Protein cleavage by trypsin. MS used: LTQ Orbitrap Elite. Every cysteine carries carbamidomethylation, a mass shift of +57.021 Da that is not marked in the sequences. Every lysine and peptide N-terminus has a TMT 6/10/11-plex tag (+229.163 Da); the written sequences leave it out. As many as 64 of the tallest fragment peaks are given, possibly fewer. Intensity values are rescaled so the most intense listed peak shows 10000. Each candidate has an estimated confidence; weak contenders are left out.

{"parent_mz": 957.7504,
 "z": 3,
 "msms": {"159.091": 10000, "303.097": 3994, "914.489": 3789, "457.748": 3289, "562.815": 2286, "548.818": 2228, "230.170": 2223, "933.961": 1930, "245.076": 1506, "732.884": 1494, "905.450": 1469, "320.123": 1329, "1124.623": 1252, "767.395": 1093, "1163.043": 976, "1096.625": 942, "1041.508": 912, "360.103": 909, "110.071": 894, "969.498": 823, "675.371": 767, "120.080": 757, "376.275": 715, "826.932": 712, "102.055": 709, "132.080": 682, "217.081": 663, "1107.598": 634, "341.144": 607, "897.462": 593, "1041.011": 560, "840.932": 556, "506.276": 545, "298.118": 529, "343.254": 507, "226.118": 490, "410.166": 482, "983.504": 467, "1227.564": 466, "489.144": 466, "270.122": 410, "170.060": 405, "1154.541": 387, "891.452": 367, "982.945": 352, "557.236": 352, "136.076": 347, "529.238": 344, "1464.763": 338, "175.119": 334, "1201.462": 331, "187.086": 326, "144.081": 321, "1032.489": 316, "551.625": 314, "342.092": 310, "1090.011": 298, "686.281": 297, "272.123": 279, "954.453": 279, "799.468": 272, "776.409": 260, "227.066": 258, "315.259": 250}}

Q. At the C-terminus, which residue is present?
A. Aspartate (D).

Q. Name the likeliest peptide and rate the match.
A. LGNREDPLPQDS(+79.97)FEGVDEDEWD (99%)

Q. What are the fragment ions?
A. 102.055 (Imm-E) | 120.080 (Imm-F) | 159.091 (Imm-W) | 217.081 (int(ED-CO)) | 226.118 (int(PQ)) | 227.066 (int(ED-H2O)) | 230.170 (intact tag) | 245.076 (int(ED)) | 272.123 (int(GVD)) | 315.259 (a1) | 320.123 (y2) | 341.144 (int(PQD)) | 342.092 (int(DED-H2O)) | 343.254 (b1) | 360.103 (int(DED)) | 457.748 (b6(2+)) | 489.144 (int(DEDE)) | 506.276 (b7(2+)) | 562.815 (b8(2+)) | 675.371 (b10(2+)) | 732.884 (b11(2+)) | 767.395 (b12-H3PO4(2+)) | 799.468 (b5) | 840.932 (b13-H3PO4(2+)) | 897.462 (b6-NH3) | 905.450 (b14-H3PO4(2+)) | 914.489 (b6) | 933.961 (b15-H3PO4(2+)) | 982.945 (b15(2+)) | 983.504 (b16-H3PO4(2+)) | 1032.489 (b16(2+)) | 1041.011 (b17-H3PO4(2+)) | 1041.508 (b17-H3PO4(2+) isotope) | 1096.625 (a8) | 1107.598 (b8-NH3) | 1124.623 (b8) | 1163.043 (b19-H3PO4(2+)) | 1227.564 (b20-H3PO4(2+)) | 1464.763 (b11)

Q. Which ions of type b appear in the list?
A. b1, b5, b6, b7, b8, b10, b11, b15 and b16.

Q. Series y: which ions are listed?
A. y2.

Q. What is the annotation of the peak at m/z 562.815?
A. m/z 562.815 represents b8(2+), namely the first 8 residues (LGNREDPL), charge 2+.